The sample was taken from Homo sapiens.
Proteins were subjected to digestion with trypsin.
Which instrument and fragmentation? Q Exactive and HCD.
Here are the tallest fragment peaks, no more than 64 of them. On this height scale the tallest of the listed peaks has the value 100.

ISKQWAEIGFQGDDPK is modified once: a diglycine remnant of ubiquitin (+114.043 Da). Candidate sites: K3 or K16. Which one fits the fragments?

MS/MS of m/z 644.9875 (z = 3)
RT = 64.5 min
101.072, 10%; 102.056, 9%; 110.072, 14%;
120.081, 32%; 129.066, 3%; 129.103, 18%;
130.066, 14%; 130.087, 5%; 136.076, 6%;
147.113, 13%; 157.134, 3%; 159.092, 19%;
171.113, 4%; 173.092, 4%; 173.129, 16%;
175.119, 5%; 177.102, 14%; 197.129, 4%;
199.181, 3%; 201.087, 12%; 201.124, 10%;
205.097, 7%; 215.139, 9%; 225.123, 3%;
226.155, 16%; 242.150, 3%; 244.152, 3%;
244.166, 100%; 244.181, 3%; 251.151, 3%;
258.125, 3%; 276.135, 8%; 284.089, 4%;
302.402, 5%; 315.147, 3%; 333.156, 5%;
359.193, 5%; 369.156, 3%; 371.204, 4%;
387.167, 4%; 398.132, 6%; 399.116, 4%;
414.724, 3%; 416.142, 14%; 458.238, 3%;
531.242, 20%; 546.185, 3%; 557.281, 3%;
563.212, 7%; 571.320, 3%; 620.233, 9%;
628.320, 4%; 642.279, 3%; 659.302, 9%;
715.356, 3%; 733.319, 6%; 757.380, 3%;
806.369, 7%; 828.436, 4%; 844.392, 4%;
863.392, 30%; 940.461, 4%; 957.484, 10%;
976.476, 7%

K3 is the site: ISK(+114.04)QWAEIGFQGDDPK. Putting the modification on K3 matches y(2)+ at 244.166, y(5)+ at 531.242 and y(8)+ at 863.392; putting it on K16 does not.

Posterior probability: 0.99
Peak labels:
ion	m/z
y(2)+	244.17
immonium F	120.08
y(8)+	863.39
y(5)+	531.24
immonium W	159.09
y(1)-H2O+	129.10
a(2)+	173.13
y(2)-H2O+	226.16
internal-QGDD	416.14
internal-GF-CO	177.10
y(1)+	147.11
internal-AE	201.09
immonium Q	101.07
b(7)+	957.48
b(2)+	201.12
y(6)+	659.30
immonium E	102.06
internal-FQ	276.14
y(7)+	806.37
internal-GF	205.10
y(9)+	976.48
internal-GFQ	333.16
y(3)+	359.19
y(1)-NH3+	130.09
internal-K(+114.04)Q	371.20
b(6)+	828.44
internal-AE-CO	173.09
b(7)-NH3+	940.46
internal-IG	171.11
internal-K(+114.04)QWA	628.32
internal-WAE	387.17
internal-K(+114.04)QW	557.28
internal-WA	258.13
b(6)++	414.72
internal-SK(+114.04)Q	458.24
y(6)-NH3+	642.28
internal-WAE-H2O	369.16
b(4)+	571.32
internal-QW	315.15